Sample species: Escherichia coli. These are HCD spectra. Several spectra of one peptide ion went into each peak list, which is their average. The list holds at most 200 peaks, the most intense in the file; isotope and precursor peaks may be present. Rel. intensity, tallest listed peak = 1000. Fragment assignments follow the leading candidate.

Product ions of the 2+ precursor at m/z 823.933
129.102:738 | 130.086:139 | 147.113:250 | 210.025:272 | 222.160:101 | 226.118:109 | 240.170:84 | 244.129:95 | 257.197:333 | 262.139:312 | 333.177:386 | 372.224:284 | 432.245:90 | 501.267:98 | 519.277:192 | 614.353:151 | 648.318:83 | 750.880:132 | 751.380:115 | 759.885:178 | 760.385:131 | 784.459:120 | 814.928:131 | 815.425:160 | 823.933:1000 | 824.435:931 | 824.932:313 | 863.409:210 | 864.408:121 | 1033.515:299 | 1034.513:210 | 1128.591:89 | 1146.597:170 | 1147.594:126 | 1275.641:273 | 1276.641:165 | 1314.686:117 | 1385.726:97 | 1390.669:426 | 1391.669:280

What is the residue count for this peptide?
Residues: 15.

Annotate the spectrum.
823.933 precursor^2
824.435 precursor^2 isotope
129.102 y1-18
1390.669 y13
333.177 y3
257.197 b2
824.932 precursor^2 2nd isotope
262.139 y2
1033.515 y10
372.224 b3
1391.669 y13 isotope
1275.641 y12
147.113 y1
1034.513 y10 isotope
863.409 y8
519.277 y5
759.885 y14^2
1146.597 y11
1276.641 y12 isotope
815.425 precursor-17^2
614.353 b5
130.086 y1-17
750.880 b14^2
760.385 y14^2 isotope
814.928 precursor-18^2
1147.594 y11 isotope
864.408 y8 isotope
784.459 b7
1314.686 b12
751.380 b14^2 isotope
501.267 b4
1385.726 b13
244.129 y2-18
432.245 y4
1128.591 b10
240.170 b2-17
648.318 y6

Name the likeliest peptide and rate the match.
KKN[+0.9840]ELGLSQESVADK
Reliability: 0.99
Also possible: none in contention

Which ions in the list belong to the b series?
b2, b3, b4, b5, b7, b10, b12, b13 and b14.

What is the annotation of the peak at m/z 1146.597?
m/z 1146.597 is identified as y11, representing the last 11 residues (LGLSQESVADK), charge 1+.

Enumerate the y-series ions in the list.
y1, y2, y3, y4, y5, y6, y8, y10, y11, y12, y13 and y14.